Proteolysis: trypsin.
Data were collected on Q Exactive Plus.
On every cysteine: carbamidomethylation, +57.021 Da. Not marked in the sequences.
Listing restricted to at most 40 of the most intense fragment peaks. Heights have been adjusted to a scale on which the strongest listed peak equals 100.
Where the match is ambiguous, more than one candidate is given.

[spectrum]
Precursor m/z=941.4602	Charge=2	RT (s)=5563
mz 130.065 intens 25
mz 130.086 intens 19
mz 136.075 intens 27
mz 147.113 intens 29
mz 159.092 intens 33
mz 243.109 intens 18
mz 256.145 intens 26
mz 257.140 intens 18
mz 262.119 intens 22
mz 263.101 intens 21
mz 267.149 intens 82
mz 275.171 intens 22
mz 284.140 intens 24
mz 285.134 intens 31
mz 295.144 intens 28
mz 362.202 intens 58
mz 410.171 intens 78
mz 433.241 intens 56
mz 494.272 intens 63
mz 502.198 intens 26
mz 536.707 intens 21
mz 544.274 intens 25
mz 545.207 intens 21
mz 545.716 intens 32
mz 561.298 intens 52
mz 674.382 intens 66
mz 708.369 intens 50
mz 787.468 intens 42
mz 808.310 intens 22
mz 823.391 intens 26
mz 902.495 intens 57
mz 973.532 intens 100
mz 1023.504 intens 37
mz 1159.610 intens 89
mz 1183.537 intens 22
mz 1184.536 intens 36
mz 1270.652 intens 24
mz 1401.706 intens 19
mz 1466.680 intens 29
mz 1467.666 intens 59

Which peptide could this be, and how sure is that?
FFDANQWADILQASGAK
Probability: 99%

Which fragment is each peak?
130.086 -> y1-17, 147.113 -> y1, 159.092 -> imm W, 243.109 -> internal-NQ, 263.101 -> internal-FD, 267.149 -> a2, 275.171 -> y3, 295.144 -> b2, 362.202 -> y4, 410.171 -> b3, 433.241 -> y5, 544.274 -> y6-17, 561.298 -> y6, 674.382 -> y7, 787.468 -> y8, 902.495 -> y9, 973.532 -> y10, 1159.610 -> y11, 1270.652 -> y12-17, 1401.706 -> y13

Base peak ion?
The ion y10 accounts for m/z 973.532: the last 10 residues (ADILQASGAK), charge 1+.